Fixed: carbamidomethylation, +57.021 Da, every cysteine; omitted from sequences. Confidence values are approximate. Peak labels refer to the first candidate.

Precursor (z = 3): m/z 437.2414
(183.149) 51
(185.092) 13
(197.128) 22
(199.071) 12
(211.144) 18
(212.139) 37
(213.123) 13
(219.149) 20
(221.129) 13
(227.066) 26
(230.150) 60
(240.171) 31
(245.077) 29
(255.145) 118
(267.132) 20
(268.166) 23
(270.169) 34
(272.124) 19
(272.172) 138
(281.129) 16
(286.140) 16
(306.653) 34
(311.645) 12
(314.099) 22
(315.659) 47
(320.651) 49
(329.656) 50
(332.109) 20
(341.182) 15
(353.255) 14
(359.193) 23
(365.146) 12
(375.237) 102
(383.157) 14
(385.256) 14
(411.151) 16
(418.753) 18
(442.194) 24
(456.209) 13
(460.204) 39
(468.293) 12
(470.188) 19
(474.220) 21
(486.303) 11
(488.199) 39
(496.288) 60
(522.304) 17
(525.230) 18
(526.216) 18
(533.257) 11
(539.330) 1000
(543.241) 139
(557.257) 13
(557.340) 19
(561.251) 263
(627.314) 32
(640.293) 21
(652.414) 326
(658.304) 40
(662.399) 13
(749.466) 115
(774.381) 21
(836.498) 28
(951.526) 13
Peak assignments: none
Rank 1: unknown
Measured neutral mass: 1308.702 Da

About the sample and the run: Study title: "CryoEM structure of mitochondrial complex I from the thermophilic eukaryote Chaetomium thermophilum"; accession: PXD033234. Biological source: Thermochaetoides thermophila. Conditions of this sample: material: purified mitochondrial complex I. Protein digestion was performed with trypsin. The spectra come from Orbitrap Fusion Lumos, and fragmentation was by HCD.